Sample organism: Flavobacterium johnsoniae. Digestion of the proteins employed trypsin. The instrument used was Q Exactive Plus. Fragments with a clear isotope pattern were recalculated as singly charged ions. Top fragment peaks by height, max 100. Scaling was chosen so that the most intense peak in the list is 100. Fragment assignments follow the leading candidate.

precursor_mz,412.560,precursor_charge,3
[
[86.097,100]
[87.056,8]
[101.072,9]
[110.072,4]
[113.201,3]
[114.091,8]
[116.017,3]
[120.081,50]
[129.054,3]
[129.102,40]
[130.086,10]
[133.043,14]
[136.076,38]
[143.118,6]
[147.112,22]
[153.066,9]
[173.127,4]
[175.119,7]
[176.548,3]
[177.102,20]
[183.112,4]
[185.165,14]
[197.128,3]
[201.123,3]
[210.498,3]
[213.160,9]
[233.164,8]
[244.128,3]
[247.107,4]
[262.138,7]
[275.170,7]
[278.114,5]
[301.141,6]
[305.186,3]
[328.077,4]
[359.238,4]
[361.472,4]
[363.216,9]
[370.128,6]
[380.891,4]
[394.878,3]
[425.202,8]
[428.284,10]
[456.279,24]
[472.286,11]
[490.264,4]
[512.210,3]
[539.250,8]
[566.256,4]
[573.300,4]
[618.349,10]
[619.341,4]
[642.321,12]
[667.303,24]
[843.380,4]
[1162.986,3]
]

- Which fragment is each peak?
  86.097: Imm-L/I, 87.056: Imm-N, 129.102: y1-H2O, 130.086: y1-NH3, 136.076: Imm-Y, 147.112: y1, 185.165: int. VI-CO, 213.160: int. VI, 244.128: y2-H2O, 262.138: y2, 278.114: int. NY, 305.186: b6-NH3^2+, 425.202: y3, 428.284: a4, 456.279: b4, 539.250: y4, 667.303: y6

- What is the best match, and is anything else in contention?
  {"KLDVIGANYDK": 0.99}

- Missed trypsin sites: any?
  Yes; the enzyme missed 1, after K1.

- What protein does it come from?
  Tetratricopeptide repeat protein (SAMN05444388_101584, A0A1M5GVF3), residues 118 to 128.